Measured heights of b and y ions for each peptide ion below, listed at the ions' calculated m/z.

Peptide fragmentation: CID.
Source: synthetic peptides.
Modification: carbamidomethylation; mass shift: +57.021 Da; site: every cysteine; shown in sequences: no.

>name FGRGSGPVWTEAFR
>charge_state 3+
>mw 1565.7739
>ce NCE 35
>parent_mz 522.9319
  Ion m/z    I(rel) Annotation
  161.597         1      y2++
  175.119         4       y1+
  181.103         1      b3++
  197.116         1      y3++
  205.097         1       b2+
  253.130         1      b5++
  261.637         1      y4++
  312.161        18      y5++
  322.187        13       y2+
  330.167        13      b7++
  361.198         2       b3+
  379.701        55      b8++
  393.224        46       y3+
  405.201        59      y6++
  418.220         1       b4+
  454.735         1      y7++
  472.741        97      b9++
  503.261         3      y8++
  505.252        17       b5+
  523.264         1     b10++
  562.273         5       b6+
  587.786        37     b11++
  623.304       100     b12++
  623.315       100       y5+
  659.326         1       b7+
  681.849         1     y12++
  696.838         7     b13++
  710.360        60     y13++
  758.394        76       b8+
  809.394        45       y6+
  908.462         3       y7+
  944.474        10       b9+
 1045.521         1      b10+
 1062.537         1       y9+
 1206.590         1      y11+

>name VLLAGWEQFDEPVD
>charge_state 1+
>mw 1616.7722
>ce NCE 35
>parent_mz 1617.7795
  Ion m/z    I(rel) Annotation
  574.235         4       y5+
  640.382         9       b6+
  769.424         9       b7+
  849.362        13       y7+
  897.483        11       b8+
  978.405         3       y8+
 1044.551        30       b9+
 1159.578        31      b10+
 1164.484         3       y9+
 1221.506         4      y10+
 1288.621       100      b11+
 1292.543         9      y11+
 1385.674         1      b12+
 1405.627         8      y12+
 1484.742        15      b13+
 1518.711         5      y13+

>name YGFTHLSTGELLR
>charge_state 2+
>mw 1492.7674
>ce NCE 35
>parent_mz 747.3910
  Ion m/z    I(rel) Annotation
  221.092         1       b2+
  288.203         2       y2+
  360.179         1      b6++
  368.160         2       b3+
  388.219         1      y7++
  401.287         6       y3+
  454.219         1      b8++
  469.208         3       b4+
  482.730         1      b9++
  513.291         9      y9++
  530.330         2       y4+
  547.251         1     b10++
  563.814        11     y10++
  587.351         8       y5+
  606.267        12       b5+
  637.349         4     y11++
  660.335         2     b12++
  665.859         6     y12++
  688.399        12       y6+
  719.351       100       b6+
  775.431        60       y7+
  806.383         6       b7+
  888.515        33       y8+
  907.431         4       b8+
  964.452         2       b9+
 1025.574        19       y9+
 1093.495         4      b10+
 1126.621         4      y10+
 1206.579         3      b11+
 1273.690         1      y11+
 1319.663         4      b12+
 1330.711         1      y12+

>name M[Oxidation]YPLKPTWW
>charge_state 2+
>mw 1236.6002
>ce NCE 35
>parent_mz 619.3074
  Ion m/z    I(rel) Annotation
  205.097        31       y1+
  311.106        28       b2+
  325.173         1      b5++
  359.190         1      y5++
  391.176         5       y2+
  408.159         2       b3+
  424.223         1      b7++
  464.258         8      y7++
  517.262        30      b8++
  521.243         5       b4+
  545.790         3      y8++
  589.277        22       y4+
  649.338         9       b5+
  717.372         6       y5+
  746.391         1       b6+
  830.456         3       y6+
  847.438         7       b7+
  927.509        74       y7+
 1033.518       100       b8+
 1090.572         1       y8+

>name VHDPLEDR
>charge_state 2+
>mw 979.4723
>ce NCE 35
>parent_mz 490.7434
  Ion m/z    I(rel) Annotation
  175.119         5       y1+
  225.111         1      b4++
  237.135        55       b2+
  290.146        12       y2+
  315.166         1      y5++
  346.174         1      b6++
  352.162        47       b3+
  372.680         1      y6++
  419.188         1       y3+
  441.209        57      y7++
  449.214         1       b4+
  532.273         1       y4+
  562.298         1       b5+
  629.325        85       y5+
  691.341        11       b6+
  744.352       100       y6+
  806.368         6       b7+
  881.411         1       y7+

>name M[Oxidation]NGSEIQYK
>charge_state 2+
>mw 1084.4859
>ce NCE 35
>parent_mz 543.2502
  Ion m/z    I(rel) Annotation
  262.086        40       b2+
  276.163         3      y4++
  310.176        62       y2+
  319.107        11       b3+
  406.139        13       b4+
  438.235        49       y3+
  535.182        84       b5+
  551.319        43       y4+
  648.266        15       b6+
  680.361        33       y5+
  767.393        47       y6+
  776.324        18       b7+
  824.415       100       y7+
  938.458        15       y8+
  939.388        18       b8+

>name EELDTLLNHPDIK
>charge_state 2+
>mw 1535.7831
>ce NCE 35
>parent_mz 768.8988
  Ion m/z    I(rel) Annotation
  259.092         7       b2+
  260.197        56       y2+
  362.193         1      y6++
  372.177         4       b3+
  375.224         7       y3+
  418.735         1      y7++
  472.277        86       y4+
  475.277         2      y8++
  487.203        12       b4+
  525.801        24      y9++
  533.264         1      b9++
  583.314        12     y10++
  588.251         9       b5+
  609.336        35       y5+
  639.856        59     y11++
  695.846         3     b12++
  701.335        21       b6+
  704.378        11     y12++
  723.378        75       y6+
  814.419        11       b7+
  836.462        85       y7+
  928.462        10       b8+
  949.547        38       y8+
 1050.594        50       y9+
 1065.521        71       b9+
 1162.574         3      b10+
 1165.621        27      y10+
 1277.601       100      b11+
 1278.705        63      y11+
 1390.685        18      b12+
 1407.748         1      y12+